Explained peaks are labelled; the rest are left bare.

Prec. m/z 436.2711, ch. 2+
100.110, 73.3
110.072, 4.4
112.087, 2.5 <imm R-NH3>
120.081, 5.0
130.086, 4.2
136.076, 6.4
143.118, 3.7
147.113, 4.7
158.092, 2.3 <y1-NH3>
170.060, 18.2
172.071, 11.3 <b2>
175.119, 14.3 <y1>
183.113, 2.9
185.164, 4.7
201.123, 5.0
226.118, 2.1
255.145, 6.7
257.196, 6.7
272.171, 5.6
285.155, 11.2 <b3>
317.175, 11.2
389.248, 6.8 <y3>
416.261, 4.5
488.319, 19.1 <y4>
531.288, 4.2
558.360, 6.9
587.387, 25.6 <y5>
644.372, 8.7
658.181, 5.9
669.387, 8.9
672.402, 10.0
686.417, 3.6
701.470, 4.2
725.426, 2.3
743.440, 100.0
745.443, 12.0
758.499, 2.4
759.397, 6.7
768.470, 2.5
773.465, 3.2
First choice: NGLVVTLR 98%
Mods: none
Elemental formula: C38H70N12O11
Precursor mass error: -1.2 ppm
Matched intensity: 21%
Bonds covered: 5 of 7
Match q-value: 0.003
Source protein: AT28824p (Pgm2a, Q86NU8)
Species: Drosophila melanogaster
Residues whose order the peaks leave open: N1-G2, T6-L7

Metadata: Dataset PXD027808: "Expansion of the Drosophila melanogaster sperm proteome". This sample is of Drosophila melanogaster origin. Sperm in LDS buffer with reducing agent, 1D SDS-PAGE, in-gel trypsin digestion; nano C18 EASY-spray column, 120 min acetonitrile gradient; Q Exactive, data-dependent Top 20 MS/MS. Sample details: strain: w1118; material: sperm from seminal vesicles; time: 7 days old; medium: cornmeal medium. Protease for the digest: trypsin. The experiment used Q Exactive as its mass spectrometer.